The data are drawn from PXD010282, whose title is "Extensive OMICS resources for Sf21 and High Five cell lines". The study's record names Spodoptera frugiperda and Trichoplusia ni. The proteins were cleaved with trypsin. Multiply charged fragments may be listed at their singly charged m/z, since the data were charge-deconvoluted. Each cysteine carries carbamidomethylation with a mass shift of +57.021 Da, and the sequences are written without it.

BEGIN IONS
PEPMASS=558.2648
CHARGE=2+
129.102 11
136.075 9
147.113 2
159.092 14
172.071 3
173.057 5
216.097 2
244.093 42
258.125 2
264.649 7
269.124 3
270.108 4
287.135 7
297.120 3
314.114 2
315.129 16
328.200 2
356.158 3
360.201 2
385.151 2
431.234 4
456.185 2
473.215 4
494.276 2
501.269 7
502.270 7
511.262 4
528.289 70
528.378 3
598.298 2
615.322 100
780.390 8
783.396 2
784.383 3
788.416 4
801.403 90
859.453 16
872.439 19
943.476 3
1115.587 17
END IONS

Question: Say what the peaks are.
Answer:
y3 +GQR	360.201
y4 +A	431.234
y5 +P	528.289
y5^2	264.649
y6 +S	615.322
y7 +W	801.403
y8 +A	872.439
y9 +A	943.476
b2 +GD	173.057
b3 +A	244.093
b4 +A	315.129
y5-NH3	511.262
y6-NH3	598.298
y7-H2O	783.396
y7-NH3	784.383
b4-H2O	297.120
a3	216.097
a4	287.135
int(AW)	258.125
immonium W	159.092

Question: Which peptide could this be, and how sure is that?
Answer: GDAAWSPAGQR
Confidence in the match: very high
Not ruled out: none found

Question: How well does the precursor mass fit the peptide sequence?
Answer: Referenced to the computed m/z of 558.2651, the error is -0.5 ppm.

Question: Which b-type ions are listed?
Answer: b2, b3 and b4.